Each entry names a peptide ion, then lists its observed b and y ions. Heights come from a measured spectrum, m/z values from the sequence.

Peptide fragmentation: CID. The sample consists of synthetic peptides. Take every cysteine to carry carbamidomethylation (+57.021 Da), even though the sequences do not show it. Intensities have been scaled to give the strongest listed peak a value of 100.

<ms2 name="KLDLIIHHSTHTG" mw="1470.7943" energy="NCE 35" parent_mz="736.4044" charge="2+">
<mzs>242.186 314.146 357.213 415.194 417.266 445.217 470.297 501.759 502.226 529.311 558.301 583.381 615.815 639.284 648.365 672.357 696.465 698.888 776.343 833.524 889.427 970.583 1002.512 1057.615 1115.596 1158.663 1230.623 1343.707</mzs>
<intensities>3.0 10.4 13.4 7.5 1.5 3.0 9.0 1.5 17.9 1.5 16.4 26.9 17.9 59.7 62.7 28.4 47.8 100.0 55.2 46.3 59.7 37.3 23.9 14.9 22.4 16.4 10.4 6.0</intensities>
<label>"b2+" "y3+" "b3+" "y4+" "b7++" "y8++" "b4+" "y9++" "y5+" "b9++" "y10++" "b5+" "y11++" "y6+" "b11++" "y12++" "b6+" "b12++" "y7+" "b7+" "y8+" "b8+" "y9+" "b9+" "y10+" "b10+" "y11+" "y12+"</label>
</ms2>

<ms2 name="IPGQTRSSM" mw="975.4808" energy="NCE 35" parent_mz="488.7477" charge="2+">
<mzs>211.144 396.224 414.222 432.206 480.223 581.271 709.330 766.351 863.404</mzs>
<intensities>2.0 1.0 3.0 100.0 20.0 4.0 2.0 12.0 7.0</intensities>
<label>"b2+" "b4+" "b8++" "y8++" "y4+" "y5+" "y6+" "y7+" "y8+"</label>
</ms2>

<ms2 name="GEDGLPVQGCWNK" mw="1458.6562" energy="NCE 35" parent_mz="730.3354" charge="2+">
<mzs>302.098 359.120 396.677 447.235 472.204 494.737 551.279 579.790 607.266 637.303 664.287 668.325 701.825 792.346 796.384 891.414 988.467 1013.436 1158.572 1199.515 1313.558</mzs>
<intensities>4.0 1.0 2.0 1.0 21.0 7.0 1.0 2.0 1.0 4.0 9.0 5.0 1.0 10.0 5.0 1.0 100.0 2.0 1.0 4.0 2.0</intensities>
<label>"b3+" "b4+" "y6++" "y3+" "b5+" "y8++" "y9++" "y10++" "y4+" "y11++" "y5+" "b7+" "y12++" "y6+" "b8+" "y7+" "y8+" "b10+" "y10+" "b11+" "b12+"</label>
</ms2>

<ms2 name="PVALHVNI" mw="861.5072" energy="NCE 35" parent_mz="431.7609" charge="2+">
<mzs>132.102 197.128 246.145 259.658 268.166 309.192 333.700 345.213 366.214 381.250 482.272 518.309 595.356 617.377 666.393 731.420 765.462</mzs>
<intensities>2.0 18.0 16.0 2.0 8.0 4.0 1.0 6.0 100.0 3.0 6.0 14.0 4.0 29.0 62.0 7.0 9.0</intensities>
<label>"y1+" "b2+" "y2+" "b5++" "b3+" "b6++" "y6++" "y3+" "b7++" "b4+" "y4+" "b5+" "y5+" "b6+" "y6+" "b7+" "y7+"</label>
</ms2>

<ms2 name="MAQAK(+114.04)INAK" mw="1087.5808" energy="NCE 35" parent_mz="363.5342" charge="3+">
<mzs>147.113 203.085 218.150 223.142 322.663 331.143 332.193 344.211 379.730 402.181 436.226 443.759 445.277 471.745 479.277 644.318 758.452</mzs>
<intensities>3.0 8.0 4.0 1.0 9.0 6.0 16.0 100.0 16.0 7.0 12.0 11.0 29.0 7.0 78.0 2.0 3.0</intensities>
<label>"y1+" "b2+" "y2+" "y4++" "b5++" "b3+" "y3+" "y5++" "y6++" "b4+" "b7++" "y7++" "y4+" "b8++" "y8++" "b5+" "y6+"</label>
</ms2>